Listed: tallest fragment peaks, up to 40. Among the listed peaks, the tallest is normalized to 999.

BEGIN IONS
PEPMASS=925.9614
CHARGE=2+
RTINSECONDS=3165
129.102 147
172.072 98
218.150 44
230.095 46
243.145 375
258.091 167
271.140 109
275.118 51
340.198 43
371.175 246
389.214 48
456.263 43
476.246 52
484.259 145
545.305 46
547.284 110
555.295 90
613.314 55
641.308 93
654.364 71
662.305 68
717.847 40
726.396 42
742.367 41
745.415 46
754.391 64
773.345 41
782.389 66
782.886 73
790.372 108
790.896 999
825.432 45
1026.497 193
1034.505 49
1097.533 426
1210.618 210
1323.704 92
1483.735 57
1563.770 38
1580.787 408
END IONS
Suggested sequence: GGGVPC[Carbamidomethyl]LIAVHQDASGNAK
Probability: 99%
PTMs: carbamidomethylation on C6
Molecular formula: C77H127N25O26S
Matched intensity: 94%
Cleavages seen: 13 of 18
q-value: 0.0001
Protein: Ketol-acid reductoisomerase (NADP(+)) (ilvC, A0A3G8MA55)
Protein positions: 144-162
Precursor neutral mass: 1849.908 Da
Ion assignments: 129.102 y1-18 | 172.072 b3 | 218.150 y2 | 230.095 int PC[Carbamidomethyl]-28 | 243.145 a4 | 258.091 int PC[Carbamidomethyl] | 271.140 b4 | 371.175 int PC[Carbamidomethyl]L | 389.214 y4 | 476.246 y5 | 484.259 int PC[Carbamidomethyl]LI | 547.284 y6 | 555.295 int PC[Carbamidomethyl]LIA | 613.314 a7 | 641.308 b7 | 654.364 int PC[Carbamidomethyl]LIAV | 662.305 y7 | 726.396 a8 | 742.367 y14^2 | 754.391 b8 | 773.345 y8-17 | 782.389 y15-17^2 | 782.886 y15-17^2 iso1 | 790.372 y8 | 790.896 y15^2 | 825.432 b9 | 1026.497 y10 | 1097.533 y11 | 1210.618 y12 | 1323.704 y13 | 1483.735 y14 | 1563.770 y15-17 | 1580.787 y15

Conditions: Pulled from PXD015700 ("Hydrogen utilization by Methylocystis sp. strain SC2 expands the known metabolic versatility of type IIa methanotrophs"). Organism(s): Methylocystis hydrogenophila. Sample conditions: strain: SC2; material: cells. Proteins were subjected to digestion with trypsin. Tandem mass spectra were obtained on Q Exactive.